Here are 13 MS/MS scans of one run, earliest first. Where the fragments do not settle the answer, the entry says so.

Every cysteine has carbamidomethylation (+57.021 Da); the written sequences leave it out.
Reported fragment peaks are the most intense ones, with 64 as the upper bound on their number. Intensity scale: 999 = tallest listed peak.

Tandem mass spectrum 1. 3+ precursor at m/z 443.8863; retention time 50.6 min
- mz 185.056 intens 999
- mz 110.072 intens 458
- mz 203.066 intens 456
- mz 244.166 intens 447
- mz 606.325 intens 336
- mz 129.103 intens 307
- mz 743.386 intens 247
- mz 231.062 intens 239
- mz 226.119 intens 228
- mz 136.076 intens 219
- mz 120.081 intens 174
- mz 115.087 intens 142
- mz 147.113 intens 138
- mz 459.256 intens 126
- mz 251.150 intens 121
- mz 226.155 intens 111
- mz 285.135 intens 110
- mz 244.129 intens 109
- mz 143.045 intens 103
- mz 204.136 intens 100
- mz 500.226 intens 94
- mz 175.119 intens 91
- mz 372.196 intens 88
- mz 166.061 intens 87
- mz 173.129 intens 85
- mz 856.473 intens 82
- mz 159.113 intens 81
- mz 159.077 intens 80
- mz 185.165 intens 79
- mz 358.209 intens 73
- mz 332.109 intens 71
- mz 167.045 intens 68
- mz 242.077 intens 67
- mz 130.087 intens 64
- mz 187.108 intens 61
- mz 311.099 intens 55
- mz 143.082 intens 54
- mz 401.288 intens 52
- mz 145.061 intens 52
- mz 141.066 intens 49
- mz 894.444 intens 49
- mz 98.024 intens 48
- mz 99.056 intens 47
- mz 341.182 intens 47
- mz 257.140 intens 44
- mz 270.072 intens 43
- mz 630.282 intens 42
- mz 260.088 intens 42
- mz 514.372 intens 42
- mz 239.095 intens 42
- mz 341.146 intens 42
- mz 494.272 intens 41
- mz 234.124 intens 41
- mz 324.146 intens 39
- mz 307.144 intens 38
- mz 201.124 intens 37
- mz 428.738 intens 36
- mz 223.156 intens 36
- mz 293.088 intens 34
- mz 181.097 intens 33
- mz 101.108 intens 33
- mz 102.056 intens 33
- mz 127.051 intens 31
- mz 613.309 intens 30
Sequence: DDGSVIHFTNPK (99%)
Marked peaks: 147.113: y1+, 244.166: y2+, 358.209: y3+, 459.256: y4+, 606.325: y5+, 743.386: y6+, 372.196: y6++, 856.473: y7+, 428.738: y7++, 231.062: b2+, 129.103: y1-H2O+, 130.087: y1-NH3+, 226.155: y2-H2O+, 341.182: y3-NH3+, 270.072: b3-H2O+, 203.066: a2+, 260.088: a3+, 127.051: int GS-H2O, 145.061: int GS, 159.113: int SV-CO, 187.108: int SV, 223.156: int IH-CO, 226.119: int GSV-H2O, 244.129: int GSV, 251.150: int IH, 257.140: int HF-CO, 285.135: int HF, 500.226: int HFTN, 101.108: Imm-K, 110.072: Imm-H, 120.081: Imm-F

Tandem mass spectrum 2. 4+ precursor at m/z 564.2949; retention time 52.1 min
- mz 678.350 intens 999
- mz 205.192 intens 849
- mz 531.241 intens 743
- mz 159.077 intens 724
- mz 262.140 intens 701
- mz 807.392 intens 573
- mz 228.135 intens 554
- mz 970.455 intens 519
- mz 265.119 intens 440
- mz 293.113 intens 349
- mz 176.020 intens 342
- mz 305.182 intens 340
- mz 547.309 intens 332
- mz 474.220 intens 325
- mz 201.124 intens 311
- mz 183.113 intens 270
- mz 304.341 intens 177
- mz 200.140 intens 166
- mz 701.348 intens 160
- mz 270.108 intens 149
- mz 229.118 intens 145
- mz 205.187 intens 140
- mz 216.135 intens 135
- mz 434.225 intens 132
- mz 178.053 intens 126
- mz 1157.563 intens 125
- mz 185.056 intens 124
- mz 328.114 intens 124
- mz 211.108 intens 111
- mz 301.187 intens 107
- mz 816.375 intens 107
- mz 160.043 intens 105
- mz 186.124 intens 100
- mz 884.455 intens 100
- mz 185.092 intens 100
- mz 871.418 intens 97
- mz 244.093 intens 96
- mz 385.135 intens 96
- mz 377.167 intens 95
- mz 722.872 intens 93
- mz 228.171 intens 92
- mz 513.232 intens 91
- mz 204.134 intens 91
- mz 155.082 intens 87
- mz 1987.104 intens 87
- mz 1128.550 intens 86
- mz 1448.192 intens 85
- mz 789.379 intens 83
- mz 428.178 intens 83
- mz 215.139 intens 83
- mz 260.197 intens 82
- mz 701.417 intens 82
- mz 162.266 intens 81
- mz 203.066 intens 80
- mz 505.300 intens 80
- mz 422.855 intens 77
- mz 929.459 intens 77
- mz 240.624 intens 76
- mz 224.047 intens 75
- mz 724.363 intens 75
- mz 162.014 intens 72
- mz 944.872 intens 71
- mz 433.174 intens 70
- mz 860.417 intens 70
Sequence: VQVKPSGDASKVEIDGLGPDDK (90%)
Marked peaks: 262.140: y2+, 377.167: y3+, 474.220: y4+, 531.241: y5+, 701.348: y7+, 816.375: y8+, 929.459: y9+, 1157.563: y11+, 228.135: b2+, 513.232: y5-H2O+, 211.108: b2-NH3+, 200.140: a2+, 244.093: int GDA, 270.108: int GPD, 328.114: int PDD, 385.135: int GPDD, 428.178: int PSGDA

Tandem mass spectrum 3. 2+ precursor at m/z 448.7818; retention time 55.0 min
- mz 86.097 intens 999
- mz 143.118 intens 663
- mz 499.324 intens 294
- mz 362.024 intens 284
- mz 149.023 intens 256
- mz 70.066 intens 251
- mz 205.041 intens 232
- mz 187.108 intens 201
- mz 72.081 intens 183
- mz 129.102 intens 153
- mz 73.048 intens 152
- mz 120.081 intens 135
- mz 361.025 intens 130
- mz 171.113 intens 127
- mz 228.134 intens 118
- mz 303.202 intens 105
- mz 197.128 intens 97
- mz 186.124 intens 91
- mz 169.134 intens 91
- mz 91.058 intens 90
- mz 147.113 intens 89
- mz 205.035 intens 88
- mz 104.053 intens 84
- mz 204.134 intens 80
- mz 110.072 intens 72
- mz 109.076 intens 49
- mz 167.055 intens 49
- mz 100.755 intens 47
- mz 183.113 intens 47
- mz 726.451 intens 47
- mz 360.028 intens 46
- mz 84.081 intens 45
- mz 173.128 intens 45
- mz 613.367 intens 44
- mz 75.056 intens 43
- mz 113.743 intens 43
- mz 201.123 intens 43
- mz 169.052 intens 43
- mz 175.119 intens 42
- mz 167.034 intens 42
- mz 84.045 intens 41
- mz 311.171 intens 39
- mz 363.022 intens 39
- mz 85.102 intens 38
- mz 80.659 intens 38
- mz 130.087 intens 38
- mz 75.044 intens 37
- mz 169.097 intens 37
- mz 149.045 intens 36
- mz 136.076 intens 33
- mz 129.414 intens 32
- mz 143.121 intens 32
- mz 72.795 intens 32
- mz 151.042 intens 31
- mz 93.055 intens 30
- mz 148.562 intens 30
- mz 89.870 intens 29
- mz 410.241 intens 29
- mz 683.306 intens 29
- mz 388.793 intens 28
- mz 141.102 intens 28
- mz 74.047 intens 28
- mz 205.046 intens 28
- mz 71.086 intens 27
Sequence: GILNPVVGK (99%)
Marked peaks: 147.113: y1+, 204.134: y2+, 303.202: y3+, 499.324: y5+, 613.367: y6+, 726.451: y7+, 171.113: b2+, 129.102: y1-H2O+, 130.087: y1-NH3+, 186.124: y2-H2O+, 187.108: y2-NH3+, 143.118: a2+, 169.134: int PV-CO, 197.128: int PV, 228.134: int LN, 311.171: int NPV, 410.241: int NPVV, 70.066: Imm-P, 72.081: Imm-V, 84.081: Imm-K-NH3, 86.097: Imm-L/I

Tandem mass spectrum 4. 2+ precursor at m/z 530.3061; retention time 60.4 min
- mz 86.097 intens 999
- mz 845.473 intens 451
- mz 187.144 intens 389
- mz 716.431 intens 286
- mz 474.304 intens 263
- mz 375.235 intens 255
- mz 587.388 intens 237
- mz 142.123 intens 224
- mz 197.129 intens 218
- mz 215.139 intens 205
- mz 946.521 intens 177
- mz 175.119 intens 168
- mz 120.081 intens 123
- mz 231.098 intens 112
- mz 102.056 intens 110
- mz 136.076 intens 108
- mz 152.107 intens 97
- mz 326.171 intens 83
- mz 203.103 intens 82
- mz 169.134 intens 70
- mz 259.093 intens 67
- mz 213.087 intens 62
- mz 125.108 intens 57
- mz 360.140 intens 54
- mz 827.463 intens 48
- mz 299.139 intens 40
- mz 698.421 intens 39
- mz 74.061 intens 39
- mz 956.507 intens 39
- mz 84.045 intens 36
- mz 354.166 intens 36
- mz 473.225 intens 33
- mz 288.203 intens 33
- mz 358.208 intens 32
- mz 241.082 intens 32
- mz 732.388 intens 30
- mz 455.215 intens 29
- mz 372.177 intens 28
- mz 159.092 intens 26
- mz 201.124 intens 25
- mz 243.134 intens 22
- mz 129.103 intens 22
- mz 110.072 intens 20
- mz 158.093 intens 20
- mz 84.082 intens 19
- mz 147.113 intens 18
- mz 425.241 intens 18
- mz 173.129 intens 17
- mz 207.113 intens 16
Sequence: LTEELVSIR (99%)
Marked peaks: 175.119: y1+, 288.203: y2+, 375.235: y3+, 474.304: y4+, 587.388: y5+, 716.431: y6+, 845.473: y7+, 946.521: y8+, 215.139: b2+, 473.225: b4+, 158.093: y1-NH3+, 358.208: y3-NH3+, 698.421: y6-H2O+, 827.463: y7-H2O+, 197.129: b2-H2O+, 326.171: b3-H2O+, 455.215: b4-H2O+, 187.144: a2+, 173.129: int SI-CO, 201.124: int SI, 203.103: int TE-CO, 213.087: int TE-H2O, 231.098: int TE, 241.082: int EE-H2O, 243.134: int EL, 259.093: int EE, 354.166: int EEL-H2O, 360.140: int TEE, 372.177: int EEL, 74.061: Imm-T, 84.045: Imm-E-H2O, 86.097: Imm-L/I, 102.056: Imm-E

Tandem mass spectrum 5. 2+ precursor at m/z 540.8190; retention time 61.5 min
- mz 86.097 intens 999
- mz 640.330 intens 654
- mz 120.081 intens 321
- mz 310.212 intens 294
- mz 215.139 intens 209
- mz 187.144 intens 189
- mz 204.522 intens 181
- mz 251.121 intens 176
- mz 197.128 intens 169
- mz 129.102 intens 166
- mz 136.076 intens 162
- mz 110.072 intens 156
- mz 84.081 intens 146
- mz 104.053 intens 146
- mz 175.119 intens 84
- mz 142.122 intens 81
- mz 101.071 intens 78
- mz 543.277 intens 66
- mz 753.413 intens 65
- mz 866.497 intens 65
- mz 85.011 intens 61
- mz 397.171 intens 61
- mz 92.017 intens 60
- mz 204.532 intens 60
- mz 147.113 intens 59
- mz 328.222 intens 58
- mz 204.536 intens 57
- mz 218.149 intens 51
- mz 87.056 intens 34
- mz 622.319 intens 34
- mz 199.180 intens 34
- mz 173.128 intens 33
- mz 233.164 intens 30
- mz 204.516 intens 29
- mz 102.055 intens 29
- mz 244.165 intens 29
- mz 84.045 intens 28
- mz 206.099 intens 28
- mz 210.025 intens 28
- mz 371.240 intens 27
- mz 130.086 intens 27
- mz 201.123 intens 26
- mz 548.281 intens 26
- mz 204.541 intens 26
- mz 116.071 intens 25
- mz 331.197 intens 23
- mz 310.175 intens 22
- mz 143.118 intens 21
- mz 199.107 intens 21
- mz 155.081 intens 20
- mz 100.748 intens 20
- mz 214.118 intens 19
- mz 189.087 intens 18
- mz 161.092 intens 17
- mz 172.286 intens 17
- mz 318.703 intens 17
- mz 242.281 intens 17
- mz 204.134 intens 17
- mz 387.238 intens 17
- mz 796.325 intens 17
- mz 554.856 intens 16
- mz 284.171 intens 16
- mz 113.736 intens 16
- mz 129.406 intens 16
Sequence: LTLLPPDSPK (99%)
Marked peaks: 147.113: y1+, 244.165: y2+, 331.197: y3+, 543.277: y5+, 640.330: y6+, 753.413: y7+, 866.497: y8+, 215.139: b2+, 328.222: b3+, 129.102: y1-H2O+, 130.086: y1-NH3+, 622.319: y6-H2O+, 197.128: b2-H2O+, 310.212: b3-H2O+, 187.144: a2+, 397.171: int PPDS, 84.081: Imm-K-NH3, 86.097: Imm-L/I

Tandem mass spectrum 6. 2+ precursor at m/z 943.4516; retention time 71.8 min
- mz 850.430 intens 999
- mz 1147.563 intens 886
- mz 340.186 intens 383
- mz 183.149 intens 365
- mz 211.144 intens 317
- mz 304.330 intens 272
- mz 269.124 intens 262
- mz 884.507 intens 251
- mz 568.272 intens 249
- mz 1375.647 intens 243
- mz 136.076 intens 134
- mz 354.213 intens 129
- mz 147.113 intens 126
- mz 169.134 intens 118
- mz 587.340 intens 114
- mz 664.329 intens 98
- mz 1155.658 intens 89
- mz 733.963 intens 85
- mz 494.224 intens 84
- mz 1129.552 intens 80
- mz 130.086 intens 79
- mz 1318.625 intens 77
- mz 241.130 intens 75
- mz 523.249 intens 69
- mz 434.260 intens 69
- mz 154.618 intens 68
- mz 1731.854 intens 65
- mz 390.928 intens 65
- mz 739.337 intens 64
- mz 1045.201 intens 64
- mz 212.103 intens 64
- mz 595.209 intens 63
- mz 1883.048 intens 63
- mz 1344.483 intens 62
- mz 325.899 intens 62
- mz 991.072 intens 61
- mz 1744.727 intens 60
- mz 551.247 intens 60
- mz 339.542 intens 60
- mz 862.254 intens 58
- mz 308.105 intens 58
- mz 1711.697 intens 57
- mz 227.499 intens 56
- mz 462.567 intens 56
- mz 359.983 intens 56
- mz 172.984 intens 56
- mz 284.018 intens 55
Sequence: GNPLEGGNPAEPFGDLSSK (90%)
Marked peaks: 147.113: y1+, 434.260: y4+, 850.430: y8+, 1147.563: y11+, 1318.625: y13+, 1375.647: y14+, 269.124: b3+, 568.272: b6+, 739.337: b8+, 130.086: y1-NH3+, 1129.552: y11-H2O+, 494.224: b5-NH3+, 551.247: b6-NH3+, 241.130: a3+, 183.149: int PL-CO, 211.144: int PL, 212.103: int NP, 340.186: int PLE

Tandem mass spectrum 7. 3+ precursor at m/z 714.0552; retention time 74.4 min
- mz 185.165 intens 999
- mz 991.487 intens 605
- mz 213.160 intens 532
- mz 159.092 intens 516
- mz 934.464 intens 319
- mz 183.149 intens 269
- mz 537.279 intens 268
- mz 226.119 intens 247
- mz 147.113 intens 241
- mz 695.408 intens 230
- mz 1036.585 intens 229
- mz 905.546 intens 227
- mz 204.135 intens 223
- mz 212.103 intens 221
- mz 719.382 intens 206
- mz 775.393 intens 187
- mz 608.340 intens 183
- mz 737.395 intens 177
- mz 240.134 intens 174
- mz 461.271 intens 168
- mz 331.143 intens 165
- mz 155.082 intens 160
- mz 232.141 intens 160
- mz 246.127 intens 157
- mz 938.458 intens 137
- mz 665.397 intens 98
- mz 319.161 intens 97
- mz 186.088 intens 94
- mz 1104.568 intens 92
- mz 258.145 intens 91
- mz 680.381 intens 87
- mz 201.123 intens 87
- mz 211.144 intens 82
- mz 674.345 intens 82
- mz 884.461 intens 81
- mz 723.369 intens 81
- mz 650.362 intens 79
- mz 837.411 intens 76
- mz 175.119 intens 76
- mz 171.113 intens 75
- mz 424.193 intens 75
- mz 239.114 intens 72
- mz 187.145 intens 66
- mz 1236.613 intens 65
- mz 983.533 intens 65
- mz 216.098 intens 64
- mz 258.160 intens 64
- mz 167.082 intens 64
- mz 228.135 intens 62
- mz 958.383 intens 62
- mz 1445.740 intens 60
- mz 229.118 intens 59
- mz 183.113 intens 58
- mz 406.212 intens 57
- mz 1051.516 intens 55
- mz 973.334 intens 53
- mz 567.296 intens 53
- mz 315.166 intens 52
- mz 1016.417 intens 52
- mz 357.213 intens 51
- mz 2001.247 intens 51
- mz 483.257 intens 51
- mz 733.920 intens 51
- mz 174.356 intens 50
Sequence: LVEKPQPIMLGPNDFSNIK (99%)
Marked peaks: 147.113: y1+, 461.271: y4+, 608.340: y5+, 723.369: y6+, 837.411: y7+, 934.464: y8+, 991.487: y9+, 1104.568: y10+, 1445.740: y13+, 213.160: b2+, 695.408: b6+, 905.546: b8+, 1036.585: b9+, 357.213: y3-NH3+, 185.165: a2+, 155.082: int GP, 171.113: int LG, 183.149: int PI-CO, 201.123: int VE-CO, 211.144: int PI, 212.103: int PN, 226.119: int PQ, 228.135: int NI, 229.118: int VE, 240.134: int EK-H2O, 258.145: int EK, 315.166: int SNI, 483.257: int EKPQ, 567.296: int PQPIM, 680.381: int PQPIML

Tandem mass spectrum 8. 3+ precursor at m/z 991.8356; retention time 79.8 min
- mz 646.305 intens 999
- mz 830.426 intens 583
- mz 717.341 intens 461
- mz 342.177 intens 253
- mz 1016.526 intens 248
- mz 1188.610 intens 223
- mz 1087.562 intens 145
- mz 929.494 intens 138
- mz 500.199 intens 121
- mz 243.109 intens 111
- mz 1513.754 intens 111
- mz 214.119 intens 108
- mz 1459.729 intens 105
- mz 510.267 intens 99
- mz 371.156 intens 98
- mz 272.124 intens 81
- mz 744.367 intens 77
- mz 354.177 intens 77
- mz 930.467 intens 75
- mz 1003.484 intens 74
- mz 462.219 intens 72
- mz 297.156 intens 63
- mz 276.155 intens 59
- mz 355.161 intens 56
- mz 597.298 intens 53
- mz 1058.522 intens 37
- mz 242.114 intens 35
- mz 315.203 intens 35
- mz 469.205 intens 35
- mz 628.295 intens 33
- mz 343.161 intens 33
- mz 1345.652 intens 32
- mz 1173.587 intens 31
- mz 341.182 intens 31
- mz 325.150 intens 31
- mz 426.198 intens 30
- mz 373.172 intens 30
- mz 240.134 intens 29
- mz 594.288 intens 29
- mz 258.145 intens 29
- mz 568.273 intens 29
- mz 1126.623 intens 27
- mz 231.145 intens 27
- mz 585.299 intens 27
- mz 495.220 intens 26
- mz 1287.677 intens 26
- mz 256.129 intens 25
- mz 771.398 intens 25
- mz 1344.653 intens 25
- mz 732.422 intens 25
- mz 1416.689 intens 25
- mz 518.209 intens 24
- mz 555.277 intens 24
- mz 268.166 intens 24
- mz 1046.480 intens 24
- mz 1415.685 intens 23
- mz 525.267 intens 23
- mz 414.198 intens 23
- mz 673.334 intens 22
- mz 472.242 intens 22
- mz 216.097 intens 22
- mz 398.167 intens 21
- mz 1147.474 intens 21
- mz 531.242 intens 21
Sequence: VNQPASFSVQTNAAVGDVTASVIAPSGEEK (99%)
Marked peaks: 276.155: y2+, 462.219: y4+, 646.305: y6+, 717.341: y7+, 830.426: y8+, 929.494: y9+, 1016.526: y10+, 1087.562: y11+, 1188.610: y12+, 1287.677: y13+, 1459.729: y15+, 214.119: b2+, 342.177: b3+, 510.267: b5+, 597.298: b6+, 744.367: b7+, 930.467: b9+, 1058.522: b10+, 1344.653: b13+, 1415.685: b14+, 258.145: y2-H2O+, 531.242: y5-H2O+, 628.295: y6-H2O+, 325.150: b3-NH3+, 216.097: int TN, 242.114: int PSG, 243.109: int NQ, 256.129: int PAS, 272.124: int VGD, 297.156: int QPA, 343.161: int AVGD, 371.156: int PSGE, 373.172: int GDVT, 500.199: int PSGEE, 1345.652: b13+ M+1, 1416.689: b14+ M+1

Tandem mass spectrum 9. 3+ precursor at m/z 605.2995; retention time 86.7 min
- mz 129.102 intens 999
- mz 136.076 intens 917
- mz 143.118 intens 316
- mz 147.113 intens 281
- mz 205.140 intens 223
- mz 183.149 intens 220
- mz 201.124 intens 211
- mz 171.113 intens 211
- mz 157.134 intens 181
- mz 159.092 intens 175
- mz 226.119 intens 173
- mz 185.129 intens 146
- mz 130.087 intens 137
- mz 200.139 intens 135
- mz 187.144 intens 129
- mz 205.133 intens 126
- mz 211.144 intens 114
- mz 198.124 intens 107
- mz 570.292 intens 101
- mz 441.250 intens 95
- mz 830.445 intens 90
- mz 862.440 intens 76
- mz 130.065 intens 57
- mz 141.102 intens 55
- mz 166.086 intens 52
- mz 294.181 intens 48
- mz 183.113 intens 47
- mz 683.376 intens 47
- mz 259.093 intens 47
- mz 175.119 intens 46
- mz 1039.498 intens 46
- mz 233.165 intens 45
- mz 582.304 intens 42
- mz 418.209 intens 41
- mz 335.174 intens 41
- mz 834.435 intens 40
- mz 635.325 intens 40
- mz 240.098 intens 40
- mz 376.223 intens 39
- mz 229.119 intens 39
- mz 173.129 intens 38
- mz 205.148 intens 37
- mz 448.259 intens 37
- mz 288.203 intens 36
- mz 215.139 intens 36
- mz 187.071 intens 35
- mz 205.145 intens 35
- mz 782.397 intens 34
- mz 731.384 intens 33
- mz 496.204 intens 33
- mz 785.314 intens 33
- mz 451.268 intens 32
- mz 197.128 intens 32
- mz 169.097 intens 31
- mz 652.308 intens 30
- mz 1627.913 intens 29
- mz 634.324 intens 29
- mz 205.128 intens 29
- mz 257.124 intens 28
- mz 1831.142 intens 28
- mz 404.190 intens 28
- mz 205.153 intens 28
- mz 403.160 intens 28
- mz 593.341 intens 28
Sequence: AKPQPAM[Oxidation]EDFLEFFK (90%)
Marked peaks: 147.113: y1+, 294.181: y2+, 441.250: y3+, 570.292: y4+, 683.376: y5+, 830.445: y6+, 200.139: b2+, 593.341: b6+, 129.102: y1-H2O+, 130.087: y1-NH3+, 183.113: b2-NH3+

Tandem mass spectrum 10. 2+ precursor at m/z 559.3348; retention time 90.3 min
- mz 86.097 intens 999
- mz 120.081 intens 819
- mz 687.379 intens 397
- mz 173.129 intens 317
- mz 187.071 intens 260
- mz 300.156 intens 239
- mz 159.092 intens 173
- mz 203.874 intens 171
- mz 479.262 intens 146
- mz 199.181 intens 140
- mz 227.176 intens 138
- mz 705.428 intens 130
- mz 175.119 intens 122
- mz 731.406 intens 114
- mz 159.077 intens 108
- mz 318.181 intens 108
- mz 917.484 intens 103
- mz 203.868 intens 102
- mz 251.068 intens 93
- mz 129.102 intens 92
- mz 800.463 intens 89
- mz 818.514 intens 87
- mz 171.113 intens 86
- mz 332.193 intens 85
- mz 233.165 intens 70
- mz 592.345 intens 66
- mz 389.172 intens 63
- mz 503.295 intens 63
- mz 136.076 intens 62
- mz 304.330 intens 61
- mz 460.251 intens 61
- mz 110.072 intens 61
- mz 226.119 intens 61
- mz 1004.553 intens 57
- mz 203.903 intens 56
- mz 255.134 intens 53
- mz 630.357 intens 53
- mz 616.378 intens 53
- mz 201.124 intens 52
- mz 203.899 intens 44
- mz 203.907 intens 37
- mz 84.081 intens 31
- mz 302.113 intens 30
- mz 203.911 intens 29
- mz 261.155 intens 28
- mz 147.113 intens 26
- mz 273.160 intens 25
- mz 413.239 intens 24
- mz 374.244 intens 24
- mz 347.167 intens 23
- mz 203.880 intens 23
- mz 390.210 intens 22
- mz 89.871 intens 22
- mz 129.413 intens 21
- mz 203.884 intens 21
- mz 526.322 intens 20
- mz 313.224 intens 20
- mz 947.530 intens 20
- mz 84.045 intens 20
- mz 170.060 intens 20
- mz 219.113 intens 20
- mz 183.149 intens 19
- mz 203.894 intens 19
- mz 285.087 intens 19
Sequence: DALILIFANK (99%)
Marked peaks: 147.113: y1+, 261.155: y2+, 332.193: y3+, 479.262: y4+, 592.345: y5+, 705.428: y6+, 818.514: y7+, 187.071: b2+, 300.156: b3+, 413.239: b4+, 526.322: b5+, 129.102: y1-H2O+, 159.077: a2+, 199.181: int LI-CO, 219.113: int FA, 227.176: int LI, 374.244: int LIF, 84.081: Imm-K-NH3, 86.097: Imm-L/I, 120.081: Imm-F

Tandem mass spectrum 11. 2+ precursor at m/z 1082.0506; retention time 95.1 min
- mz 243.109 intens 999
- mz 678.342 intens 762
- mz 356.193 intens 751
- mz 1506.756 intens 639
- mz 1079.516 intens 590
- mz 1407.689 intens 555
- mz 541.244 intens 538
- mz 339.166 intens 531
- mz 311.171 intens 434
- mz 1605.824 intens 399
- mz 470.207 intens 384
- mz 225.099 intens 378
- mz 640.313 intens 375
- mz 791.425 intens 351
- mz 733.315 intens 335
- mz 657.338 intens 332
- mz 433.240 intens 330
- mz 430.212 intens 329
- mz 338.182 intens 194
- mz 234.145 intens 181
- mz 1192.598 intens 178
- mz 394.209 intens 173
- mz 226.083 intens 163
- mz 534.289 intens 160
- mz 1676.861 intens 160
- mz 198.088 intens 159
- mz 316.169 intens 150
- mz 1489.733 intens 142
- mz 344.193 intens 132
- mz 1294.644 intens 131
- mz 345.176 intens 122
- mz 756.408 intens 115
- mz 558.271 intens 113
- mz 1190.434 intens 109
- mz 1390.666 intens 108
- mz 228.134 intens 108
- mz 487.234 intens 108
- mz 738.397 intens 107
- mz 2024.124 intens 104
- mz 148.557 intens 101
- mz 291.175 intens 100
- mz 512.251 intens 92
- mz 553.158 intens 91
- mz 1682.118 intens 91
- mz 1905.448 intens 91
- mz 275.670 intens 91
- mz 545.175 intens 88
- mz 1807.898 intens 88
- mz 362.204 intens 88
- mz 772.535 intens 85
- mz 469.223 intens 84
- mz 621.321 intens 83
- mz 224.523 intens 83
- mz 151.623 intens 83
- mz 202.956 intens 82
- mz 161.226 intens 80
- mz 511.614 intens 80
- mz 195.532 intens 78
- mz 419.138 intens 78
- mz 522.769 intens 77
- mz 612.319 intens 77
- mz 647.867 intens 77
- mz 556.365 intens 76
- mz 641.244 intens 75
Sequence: QNIMAVVNTICQLGSTAQSK (99%)
Marked peaks: 234.145: y2+, 362.204: y3+, 433.240: y4+, 534.289: y5+, 621.321: y6+, 678.342: y7+, 791.425: y8+, 1079.516: y10+, 1192.598: y11+, 1407.689: y13+, 1506.756: y14+, 1605.824: y15+, 1676.861: y16+, 1807.898: y17+, 243.109: b2+, 356.193: b3+, 487.234: b4+, 558.271: b5+, 657.338: b6+, 756.408: b7+, 344.193: y3-H2O+, 345.176: y3-NH3+, 1390.666: y13-NH3+, 1489.733: y14-NH3+, 225.099: b2-H2O+, 226.083: b2-NH3+, 338.182: b3-H2O+, 339.166: b3-NH3+, 469.223: b4-H2O+, 470.207: b4-NH3+, 541.244: b5-NH3+, 640.313: b6-NH3+, 738.397: b7-H2O+, 228.134: int NI, 316.169: int IMA, 430.212: int NIMA

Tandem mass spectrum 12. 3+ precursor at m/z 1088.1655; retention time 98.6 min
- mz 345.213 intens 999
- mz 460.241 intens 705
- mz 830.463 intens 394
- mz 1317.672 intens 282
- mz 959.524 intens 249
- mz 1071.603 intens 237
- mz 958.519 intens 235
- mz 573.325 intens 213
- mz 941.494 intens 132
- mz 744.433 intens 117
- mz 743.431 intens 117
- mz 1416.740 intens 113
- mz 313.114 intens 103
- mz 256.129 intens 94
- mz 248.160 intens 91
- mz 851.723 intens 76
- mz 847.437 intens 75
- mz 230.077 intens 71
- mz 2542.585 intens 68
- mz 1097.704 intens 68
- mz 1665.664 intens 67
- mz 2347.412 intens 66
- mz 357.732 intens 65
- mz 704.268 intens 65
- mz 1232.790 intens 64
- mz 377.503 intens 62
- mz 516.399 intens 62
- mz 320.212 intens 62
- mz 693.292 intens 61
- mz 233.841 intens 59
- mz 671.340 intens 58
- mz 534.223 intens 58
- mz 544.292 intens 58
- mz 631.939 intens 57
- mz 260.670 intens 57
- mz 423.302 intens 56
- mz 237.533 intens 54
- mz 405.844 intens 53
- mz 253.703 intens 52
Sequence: VSSMEGNEGYDALNDTYVDMIQSGIIDPTK (90%)
Marked peaks: 248.160: y2+, 345.213: y3+, 460.241: y4+, 573.325: y5+, 743.431: y7+, 830.463: y8+, 958.519: y9+, 1071.603: y10+, 1317.672: y12+, 1416.740: y13+, 534.223: b5+, 941.494: y9-NH3+, 256.129: b3-H2O+, 1665.664: b16-H2O+, 230.077: int ND, 959.524: y9+ M+1

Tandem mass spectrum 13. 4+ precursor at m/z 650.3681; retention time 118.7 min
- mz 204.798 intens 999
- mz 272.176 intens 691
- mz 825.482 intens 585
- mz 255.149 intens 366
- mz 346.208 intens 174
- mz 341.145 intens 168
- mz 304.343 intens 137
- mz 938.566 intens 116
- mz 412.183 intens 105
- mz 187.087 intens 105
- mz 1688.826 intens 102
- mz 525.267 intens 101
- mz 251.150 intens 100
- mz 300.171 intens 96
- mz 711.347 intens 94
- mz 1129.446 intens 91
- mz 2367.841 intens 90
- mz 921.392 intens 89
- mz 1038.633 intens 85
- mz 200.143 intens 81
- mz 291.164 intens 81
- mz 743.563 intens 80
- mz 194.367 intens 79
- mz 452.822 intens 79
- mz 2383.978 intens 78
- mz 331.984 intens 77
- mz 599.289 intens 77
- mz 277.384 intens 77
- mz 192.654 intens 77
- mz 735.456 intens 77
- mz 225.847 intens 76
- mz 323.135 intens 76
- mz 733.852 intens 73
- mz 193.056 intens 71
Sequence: WLPAGDALLQMITIHLPSPVVAQK (60%)
Marked peaks: 346.208: y3+, 825.482: y8+, 938.566: y9+, 300.171: b2+, 711.347: b7+, 272.176: a2+, 341.145: int PAGD, 412.183: int PAGDA, 525.267: int PAGDAL

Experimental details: Digestion protease: trypsin. Analysis was carried out on Q Exactive.